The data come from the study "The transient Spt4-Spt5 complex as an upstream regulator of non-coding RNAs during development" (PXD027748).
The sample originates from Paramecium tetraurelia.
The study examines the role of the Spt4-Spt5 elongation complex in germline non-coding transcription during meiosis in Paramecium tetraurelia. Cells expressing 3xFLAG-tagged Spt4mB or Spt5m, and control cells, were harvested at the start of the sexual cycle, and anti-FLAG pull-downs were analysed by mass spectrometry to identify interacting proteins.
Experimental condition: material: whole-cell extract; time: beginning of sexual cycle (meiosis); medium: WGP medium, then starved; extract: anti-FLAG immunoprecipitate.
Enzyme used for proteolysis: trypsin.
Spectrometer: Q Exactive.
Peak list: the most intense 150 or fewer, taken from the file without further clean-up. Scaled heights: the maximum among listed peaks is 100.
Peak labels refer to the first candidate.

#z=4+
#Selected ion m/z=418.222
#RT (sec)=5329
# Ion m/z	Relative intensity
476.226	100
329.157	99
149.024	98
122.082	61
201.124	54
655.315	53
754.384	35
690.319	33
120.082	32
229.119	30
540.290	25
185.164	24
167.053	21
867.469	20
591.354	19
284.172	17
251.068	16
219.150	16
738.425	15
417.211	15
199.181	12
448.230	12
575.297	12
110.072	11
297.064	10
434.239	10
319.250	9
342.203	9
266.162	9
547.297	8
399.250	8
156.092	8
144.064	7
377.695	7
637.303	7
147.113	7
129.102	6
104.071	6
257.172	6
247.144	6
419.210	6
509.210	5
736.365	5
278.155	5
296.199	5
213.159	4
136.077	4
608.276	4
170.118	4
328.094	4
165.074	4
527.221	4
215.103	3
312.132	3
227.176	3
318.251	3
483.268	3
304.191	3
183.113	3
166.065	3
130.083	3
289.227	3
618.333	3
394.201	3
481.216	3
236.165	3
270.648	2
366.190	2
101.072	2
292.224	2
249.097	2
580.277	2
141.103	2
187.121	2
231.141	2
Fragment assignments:
476.226 b4
329.157 b3
201.124 internal DI-CO
655.315 y6
754.384 y7
690.319 b6
120.082 imm. F
229.119 internal DI
540.290 y5
185.164 internal LV-CO
867.469 y8
284.172 y2
219.150 internal FV-CO
199.181 internal IL-CO
448.230 a4
575.297 b5
110.072 imm. H
434.239 y8^2
342.203 internal DIL
266.162 y2-H2O
547.297 a5
377.695 y7^2
637.303 y6-H2O
147.113 y1
129.102 y1-H2O
247.144 internal FV
213.159 internal LV
215.103 internal VD
312.132 b3-NH3
227.176 internal IL
483.268 y4
270.648 y5^2
101.072 imm. Q
Leading candidate: RGDFVDILVDGAQHK - very high, 99%
Modified residues: none
Explained intensity: 64%
Bonds covered: 11 of 14
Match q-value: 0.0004
Observed mass: 1668.859 Da
Order not shown by the fragments: R1-D3, A12-Q13